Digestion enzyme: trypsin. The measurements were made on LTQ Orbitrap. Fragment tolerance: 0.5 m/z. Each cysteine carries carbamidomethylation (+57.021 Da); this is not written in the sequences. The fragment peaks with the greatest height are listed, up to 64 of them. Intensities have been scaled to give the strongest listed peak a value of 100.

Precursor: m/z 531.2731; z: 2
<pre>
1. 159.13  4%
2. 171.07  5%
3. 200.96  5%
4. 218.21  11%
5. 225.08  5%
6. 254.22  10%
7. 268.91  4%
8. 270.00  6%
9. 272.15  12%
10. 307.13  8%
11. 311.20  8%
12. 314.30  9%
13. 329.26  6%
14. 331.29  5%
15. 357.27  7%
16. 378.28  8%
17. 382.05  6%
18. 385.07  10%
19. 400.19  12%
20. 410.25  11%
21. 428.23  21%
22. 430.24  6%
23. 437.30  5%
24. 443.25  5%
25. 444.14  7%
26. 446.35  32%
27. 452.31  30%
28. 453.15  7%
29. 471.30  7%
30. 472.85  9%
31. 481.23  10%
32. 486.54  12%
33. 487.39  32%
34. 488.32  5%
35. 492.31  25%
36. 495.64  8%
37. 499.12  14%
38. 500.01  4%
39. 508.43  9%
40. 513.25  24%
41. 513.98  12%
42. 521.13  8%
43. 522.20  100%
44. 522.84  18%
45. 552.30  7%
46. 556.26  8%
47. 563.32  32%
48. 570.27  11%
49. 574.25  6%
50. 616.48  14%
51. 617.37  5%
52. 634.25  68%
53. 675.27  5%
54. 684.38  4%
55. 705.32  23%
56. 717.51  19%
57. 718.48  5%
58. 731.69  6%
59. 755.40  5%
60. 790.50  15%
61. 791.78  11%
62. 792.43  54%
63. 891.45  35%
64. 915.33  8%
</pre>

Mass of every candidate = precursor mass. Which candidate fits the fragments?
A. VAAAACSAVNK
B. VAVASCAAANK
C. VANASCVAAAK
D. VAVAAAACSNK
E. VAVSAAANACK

Answer E: VAVSAAANACK. The b and y ion matches total 5 for A, 8 for B, 6 for C, 7 for D and 18 for E.

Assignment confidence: high
Fragment ions: b2 (171.07) | y2 (307.13) | a4 (329.26) | b4 (357.27) | y3 (378.28) | a5 (400.19) | b5-H2O (410.25) | b5 (428.23) | y9 2+ (446.35) | a6 (471.30) | y10-H2O 2+ (472.85) | b6-H2O (481.23) | y4 (492.31) | parent-H2O 2+ (522.20) | b7-H2O (552.30) | y5 (563.32) | b7 (570.27) | y6 (634.25) | b8 (684.38) | y7 (705.32) | b9 (755.40) | y8 (792.43) | y9 (891.45) | b10 (915.33)